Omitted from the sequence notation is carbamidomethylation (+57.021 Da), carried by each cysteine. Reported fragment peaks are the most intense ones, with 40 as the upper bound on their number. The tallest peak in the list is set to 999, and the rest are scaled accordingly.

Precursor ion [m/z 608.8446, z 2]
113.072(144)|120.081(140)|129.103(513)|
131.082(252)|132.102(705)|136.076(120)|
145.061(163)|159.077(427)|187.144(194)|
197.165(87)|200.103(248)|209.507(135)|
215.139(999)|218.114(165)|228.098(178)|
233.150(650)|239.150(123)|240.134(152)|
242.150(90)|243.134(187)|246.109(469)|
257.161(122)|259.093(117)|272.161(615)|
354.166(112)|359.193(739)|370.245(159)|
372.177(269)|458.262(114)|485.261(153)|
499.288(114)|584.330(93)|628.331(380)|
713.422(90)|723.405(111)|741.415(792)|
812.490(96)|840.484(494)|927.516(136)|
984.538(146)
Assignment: KQLEELVSGTL (confidence 0.99)
Modifications: none | Elemental formula: C53H93N13O19 | Calculated mass: 1215.6711 Da | Share of listed intensity explained: 83% | Bonds covered: 9 of 10 | Measured neutral mass: 1215.675 Da | Order taken from the database: K1-Q2
Ion assignments: 132.102 (y1+), 233.150 (y2+), 257.161 (b2+), 370.245 (b3+), 499.288 (b4+), 628.331 (b5+), 741.415 (b6+), 840.484 (b7+), 927.516 (b8+), 984.538 (b9+), 215.139 (y2-H2O+), 272.161 (y3-H2O+), 359.193 (y4-H2O+), 458.262 (y5-H2O+), 239.150 (b2-H2O+), 240.134 (b2-NH3+), 723.405 (b6-H2O+), 713.422 (a6+), 812.490 (a7+), 131.082 (int. GT-CO), 145.061 (int. SG), 159.077 (int. GT), 228.098 (int. SGT-H2O), 242.150 (int. QL), 243.134 (int. LE), 246.109 (int. SGT), 259.093 (int. EE), 354.166 (int. LEE-H2O), 372.177 (int. LEE), 485.261 (int. LEEL)

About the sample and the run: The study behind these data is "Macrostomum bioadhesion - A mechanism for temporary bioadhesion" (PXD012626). The origin of the sample is Macrostomum lignano. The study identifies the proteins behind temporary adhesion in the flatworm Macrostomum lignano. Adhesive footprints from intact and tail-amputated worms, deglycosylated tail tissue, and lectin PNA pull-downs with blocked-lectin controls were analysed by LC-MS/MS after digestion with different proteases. Sample details: strain: DV1; material: tail tissue; extract: deglycosylated. Cleaved with Lys-N. Setup: Q Exactive, HCD.